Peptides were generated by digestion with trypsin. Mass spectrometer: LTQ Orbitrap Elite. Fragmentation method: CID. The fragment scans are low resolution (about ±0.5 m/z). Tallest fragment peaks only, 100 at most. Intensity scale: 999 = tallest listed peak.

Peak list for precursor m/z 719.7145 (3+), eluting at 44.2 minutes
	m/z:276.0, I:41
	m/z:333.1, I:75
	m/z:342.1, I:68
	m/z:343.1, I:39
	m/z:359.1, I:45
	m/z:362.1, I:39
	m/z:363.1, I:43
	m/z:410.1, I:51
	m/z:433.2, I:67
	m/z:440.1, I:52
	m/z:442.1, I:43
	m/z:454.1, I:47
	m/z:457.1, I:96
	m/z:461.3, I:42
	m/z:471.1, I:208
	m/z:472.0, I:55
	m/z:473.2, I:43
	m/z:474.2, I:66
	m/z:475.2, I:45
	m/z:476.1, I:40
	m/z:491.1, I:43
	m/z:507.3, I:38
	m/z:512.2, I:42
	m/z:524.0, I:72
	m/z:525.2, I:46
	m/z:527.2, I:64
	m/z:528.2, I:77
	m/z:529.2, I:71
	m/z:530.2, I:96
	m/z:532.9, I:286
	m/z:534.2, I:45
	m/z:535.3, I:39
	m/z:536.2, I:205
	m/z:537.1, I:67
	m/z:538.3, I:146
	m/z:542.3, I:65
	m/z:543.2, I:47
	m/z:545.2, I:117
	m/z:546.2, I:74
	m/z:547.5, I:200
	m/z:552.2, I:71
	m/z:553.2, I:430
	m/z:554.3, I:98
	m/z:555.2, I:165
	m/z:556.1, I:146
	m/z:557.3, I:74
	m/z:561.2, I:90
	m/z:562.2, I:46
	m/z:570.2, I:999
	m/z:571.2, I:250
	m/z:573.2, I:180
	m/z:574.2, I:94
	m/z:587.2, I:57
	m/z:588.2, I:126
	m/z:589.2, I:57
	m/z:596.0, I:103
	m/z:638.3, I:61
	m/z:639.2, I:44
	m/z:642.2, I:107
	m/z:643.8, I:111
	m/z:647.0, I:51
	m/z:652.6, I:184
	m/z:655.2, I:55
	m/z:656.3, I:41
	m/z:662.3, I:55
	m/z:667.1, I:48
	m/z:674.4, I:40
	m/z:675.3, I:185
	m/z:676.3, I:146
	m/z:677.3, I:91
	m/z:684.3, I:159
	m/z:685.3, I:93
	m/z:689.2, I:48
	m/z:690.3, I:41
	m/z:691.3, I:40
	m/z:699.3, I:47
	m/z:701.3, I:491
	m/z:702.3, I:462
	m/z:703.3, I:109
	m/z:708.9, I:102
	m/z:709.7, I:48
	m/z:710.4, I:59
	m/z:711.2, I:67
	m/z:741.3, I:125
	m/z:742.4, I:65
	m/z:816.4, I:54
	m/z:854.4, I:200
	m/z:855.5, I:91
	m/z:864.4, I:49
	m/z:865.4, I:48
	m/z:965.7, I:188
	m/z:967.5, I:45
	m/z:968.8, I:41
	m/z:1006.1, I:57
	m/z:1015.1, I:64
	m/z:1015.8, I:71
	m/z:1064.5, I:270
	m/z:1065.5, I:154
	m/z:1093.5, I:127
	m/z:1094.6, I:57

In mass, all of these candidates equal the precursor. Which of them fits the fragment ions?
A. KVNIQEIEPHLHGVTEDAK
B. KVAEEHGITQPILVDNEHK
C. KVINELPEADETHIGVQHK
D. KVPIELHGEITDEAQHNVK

B - KVAEEHGITQPILVDNEHK. b and y ions with a match: 8 for A, 21 for B, 6 for C and 6 for D.

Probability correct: 99%
Identified fragments: y4 at 527.2, y9^2 at 532.9, b10^2 at 547.5, b11^2 at 596.0, y5 at 642.2, b12^2 at 652.6, b13^2 at 708.9, y6 at 741.3, y6 iso1 at 742.4, y7 at 854.4, y7 iso1 at 855.5, y17^2 at 965.7, y8 at 967.5, y18^2 at 1015.1, y9 at 1064.5, y9 iso1 at 1065.5, b10 at 1093.5, b10 iso1 at 1094.6